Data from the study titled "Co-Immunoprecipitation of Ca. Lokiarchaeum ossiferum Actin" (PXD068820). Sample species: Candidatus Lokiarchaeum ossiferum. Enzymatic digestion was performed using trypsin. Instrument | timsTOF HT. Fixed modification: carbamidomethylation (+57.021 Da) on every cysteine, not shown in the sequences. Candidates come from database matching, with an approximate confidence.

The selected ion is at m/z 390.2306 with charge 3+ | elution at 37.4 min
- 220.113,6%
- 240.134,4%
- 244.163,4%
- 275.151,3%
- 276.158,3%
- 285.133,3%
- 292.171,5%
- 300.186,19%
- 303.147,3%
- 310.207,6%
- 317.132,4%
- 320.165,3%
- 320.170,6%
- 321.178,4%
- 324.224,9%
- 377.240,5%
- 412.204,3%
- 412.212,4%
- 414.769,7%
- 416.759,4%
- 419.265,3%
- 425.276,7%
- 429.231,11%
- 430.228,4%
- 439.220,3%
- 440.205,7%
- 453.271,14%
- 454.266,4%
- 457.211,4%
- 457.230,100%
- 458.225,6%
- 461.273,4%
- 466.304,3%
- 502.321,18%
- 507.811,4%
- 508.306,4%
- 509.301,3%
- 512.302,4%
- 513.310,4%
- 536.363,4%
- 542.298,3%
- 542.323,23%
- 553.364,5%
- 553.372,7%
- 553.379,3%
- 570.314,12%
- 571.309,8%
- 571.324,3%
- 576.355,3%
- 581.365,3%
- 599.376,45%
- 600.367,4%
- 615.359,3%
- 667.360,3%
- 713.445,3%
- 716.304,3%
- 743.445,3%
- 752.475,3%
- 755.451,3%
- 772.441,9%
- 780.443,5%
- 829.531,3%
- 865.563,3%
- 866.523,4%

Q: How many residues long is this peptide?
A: Residue count: 9.

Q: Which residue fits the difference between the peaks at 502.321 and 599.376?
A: The gap equals 97.055 and corresponds to proline (P), which has a residue mass of 97.053.

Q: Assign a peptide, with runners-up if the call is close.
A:
1) RYHIPLLEK (prob. 99%)

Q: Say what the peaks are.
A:
- 276.158: y2
- 502.321: y4
- 599.376: y5
- 300.186: y5^2
- 320.170: b2
- 457.230: b3
- 570.314: b4
- 667.360: b5
- 780.443: b6
- 581.365: y5-18
- 303.147: b2-17
- 439.220: b3-18
- 440.205: b3-17
- 220.113: b3-18^2
- 292.171: a2
- 429.231: a3
- 453.271: internal-PLLE

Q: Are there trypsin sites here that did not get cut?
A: Missed cleavage count: 1; located after R1.

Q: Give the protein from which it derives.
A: DRTGG domain-containing protein (NEF87_001704, A0ABY6HSH7), residues 188 to 196.

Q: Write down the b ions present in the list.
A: b2, b3, b4, b5 and b6.